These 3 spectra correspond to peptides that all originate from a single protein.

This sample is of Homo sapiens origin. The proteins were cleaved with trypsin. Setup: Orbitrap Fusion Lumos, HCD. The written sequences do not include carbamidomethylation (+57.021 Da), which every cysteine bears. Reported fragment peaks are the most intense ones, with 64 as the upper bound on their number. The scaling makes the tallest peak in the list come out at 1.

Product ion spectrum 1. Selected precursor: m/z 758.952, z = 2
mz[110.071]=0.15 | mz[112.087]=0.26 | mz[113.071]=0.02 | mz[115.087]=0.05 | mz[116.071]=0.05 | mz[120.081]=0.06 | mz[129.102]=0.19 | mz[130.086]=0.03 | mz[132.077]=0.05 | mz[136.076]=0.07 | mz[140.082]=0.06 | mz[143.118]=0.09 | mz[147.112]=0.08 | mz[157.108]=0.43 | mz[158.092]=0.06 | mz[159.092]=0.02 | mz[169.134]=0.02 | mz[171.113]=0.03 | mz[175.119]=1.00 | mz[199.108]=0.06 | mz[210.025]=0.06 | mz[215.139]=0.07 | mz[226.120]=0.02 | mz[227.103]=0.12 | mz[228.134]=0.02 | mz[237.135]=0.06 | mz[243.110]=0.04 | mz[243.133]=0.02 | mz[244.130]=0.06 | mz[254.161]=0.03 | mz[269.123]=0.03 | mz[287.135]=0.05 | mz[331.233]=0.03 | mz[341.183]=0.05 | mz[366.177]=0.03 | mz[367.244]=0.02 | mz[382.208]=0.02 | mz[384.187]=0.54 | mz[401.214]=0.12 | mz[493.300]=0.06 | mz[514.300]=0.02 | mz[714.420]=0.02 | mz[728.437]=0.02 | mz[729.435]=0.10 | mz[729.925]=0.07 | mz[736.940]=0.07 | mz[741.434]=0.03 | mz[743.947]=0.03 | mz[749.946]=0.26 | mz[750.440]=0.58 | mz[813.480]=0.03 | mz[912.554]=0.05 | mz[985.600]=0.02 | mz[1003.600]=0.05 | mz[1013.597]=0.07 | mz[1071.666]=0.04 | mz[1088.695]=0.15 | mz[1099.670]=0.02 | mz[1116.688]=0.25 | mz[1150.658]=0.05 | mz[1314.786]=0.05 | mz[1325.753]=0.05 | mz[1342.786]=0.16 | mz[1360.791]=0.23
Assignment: RPLHTVVLSLPER
Confidence in the match: almost certain
Assigned peaks:
110.071: Imm-H
112.087: Imm-R-17
157.108: y1-18
158.092: y1-17
175.119: y1
199.108: int. PE-28
227.103: int. PE
237.135: b2-17
254.161: b2
287.135: y2-17
367.244: b3
384.187: y3-17
401.214: y3
493.300: b9-18(2+)
514.300: y4
714.420: y6
749.946: parent-18(2+)
750.440: parent-17(2+)
813.480: y7
912.554: y8
985.600: b9-18
1003.600: b9
1013.597: y9
1088.695: a10
1099.670: b10-17
1116.688: b10
1150.658: y10
1314.786: a12
1325.753: b12-17
1342.786: b12
1360.791: y12

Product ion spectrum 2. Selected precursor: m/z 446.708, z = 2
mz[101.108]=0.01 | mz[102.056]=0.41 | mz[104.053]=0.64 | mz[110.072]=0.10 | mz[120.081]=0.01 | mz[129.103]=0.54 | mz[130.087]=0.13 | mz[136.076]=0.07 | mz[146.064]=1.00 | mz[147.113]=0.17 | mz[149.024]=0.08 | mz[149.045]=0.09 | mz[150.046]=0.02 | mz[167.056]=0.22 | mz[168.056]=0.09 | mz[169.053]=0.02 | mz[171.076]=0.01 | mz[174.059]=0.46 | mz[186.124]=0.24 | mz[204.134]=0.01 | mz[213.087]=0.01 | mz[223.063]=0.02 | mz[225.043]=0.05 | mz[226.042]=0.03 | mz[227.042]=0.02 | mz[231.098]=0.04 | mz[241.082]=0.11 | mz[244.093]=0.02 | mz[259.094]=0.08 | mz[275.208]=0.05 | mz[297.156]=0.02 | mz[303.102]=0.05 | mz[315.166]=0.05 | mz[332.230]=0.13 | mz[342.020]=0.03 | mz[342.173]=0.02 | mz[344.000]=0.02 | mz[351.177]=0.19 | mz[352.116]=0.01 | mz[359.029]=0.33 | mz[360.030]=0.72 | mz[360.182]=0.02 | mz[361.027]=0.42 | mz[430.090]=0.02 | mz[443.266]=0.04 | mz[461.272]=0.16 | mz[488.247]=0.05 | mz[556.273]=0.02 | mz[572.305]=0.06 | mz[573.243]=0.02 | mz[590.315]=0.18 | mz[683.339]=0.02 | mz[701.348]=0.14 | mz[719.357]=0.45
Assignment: (+42.01)-MEEEGKK
Confidence in the match: almost certain
Assigned peaks:
101.108: Imm-K
102.056: Imm-E
104.053: Imm-M
129.103: y1-18
130.087: y1-17
146.064: a1
147.113: y1
174.059: b1
186.124: int. GK
231.098: int. EE-28
241.082: int. EE-18
259.094: int. EE
275.208: y2
297.156: int. EGK-18
303.102: b2
315.166: int. EGK
332.230: y3
351.177: y6-18(2+)
360.182: y6(2+)
443.266: y4-18
461.272: y4
572.305: y5-18
590.315: y5
701.348: y6-18
719.357: y6

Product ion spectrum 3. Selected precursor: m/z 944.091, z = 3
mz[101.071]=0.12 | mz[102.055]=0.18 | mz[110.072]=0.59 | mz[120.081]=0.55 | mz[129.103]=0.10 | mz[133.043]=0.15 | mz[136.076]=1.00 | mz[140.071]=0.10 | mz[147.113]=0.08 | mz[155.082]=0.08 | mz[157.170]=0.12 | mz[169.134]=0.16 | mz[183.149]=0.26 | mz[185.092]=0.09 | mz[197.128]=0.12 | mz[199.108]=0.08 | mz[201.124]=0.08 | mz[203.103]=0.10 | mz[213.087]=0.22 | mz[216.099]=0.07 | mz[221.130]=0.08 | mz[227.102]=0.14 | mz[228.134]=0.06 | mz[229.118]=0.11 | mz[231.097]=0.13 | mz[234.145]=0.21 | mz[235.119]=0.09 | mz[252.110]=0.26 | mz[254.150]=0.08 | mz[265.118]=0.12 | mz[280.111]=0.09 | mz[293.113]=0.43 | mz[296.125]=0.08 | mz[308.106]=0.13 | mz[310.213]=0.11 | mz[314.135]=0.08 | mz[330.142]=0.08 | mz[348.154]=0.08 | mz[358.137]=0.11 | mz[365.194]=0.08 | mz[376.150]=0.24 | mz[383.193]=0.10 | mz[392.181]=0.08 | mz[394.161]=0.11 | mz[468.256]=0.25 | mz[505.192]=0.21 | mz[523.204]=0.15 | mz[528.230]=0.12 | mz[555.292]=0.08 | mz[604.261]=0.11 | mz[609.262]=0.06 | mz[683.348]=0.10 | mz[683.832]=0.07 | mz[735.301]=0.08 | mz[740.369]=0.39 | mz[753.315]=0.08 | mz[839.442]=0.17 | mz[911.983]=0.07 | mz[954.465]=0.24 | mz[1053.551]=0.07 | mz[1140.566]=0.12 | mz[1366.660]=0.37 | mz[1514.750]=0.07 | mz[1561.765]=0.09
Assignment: ETYEVEASTFCFPESVDVGGASPHSK
Confidence in the match: almost certain
Assigned peaks:
102.055: a1
110.072: Imm-H
120.081: Imm-F
129.103: y1-18
133.043: Imm-C(cam)
136.076: Imm-Y
147.113: y1
185.092: int. SP
199.108: int. PE-28
201.124: int. EV-28
203.103: a2
213.087: b2-18
216.099: int. GAS
227.102: int. PE
229.118: int. EV
231.097: b2
234.145: y2
235.119: int. PH
265.118: int. TY
280.111: int. FC-28
293.113: int. YE
296.125: int. PES-18
308.106: int. FC
314.135: int. PES
376.150: b3-18
392.181: int. YEV
394.161: b3
468.256: y4
505.192: b4-18
523.204: b4
528.230: int. PESVD
555.292: y5
604.261: b5-18
683.348: y7
683.832: y14(2+)
740.369: y8
839.442: y9
954.465: y10
1140.566: y12
1366.660: y14

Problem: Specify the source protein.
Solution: Cerebral cavernous malformations 2 protein (CCM2, Q9BSQ5).

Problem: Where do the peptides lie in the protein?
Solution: MEEEGKK (1-7), RPLHTVVLSLPER (40-52), ETYEVEASTFCFPESVDVGGASPHSK (259-284).

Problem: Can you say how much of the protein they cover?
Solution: Out of 444 residues, 46; that is 10%.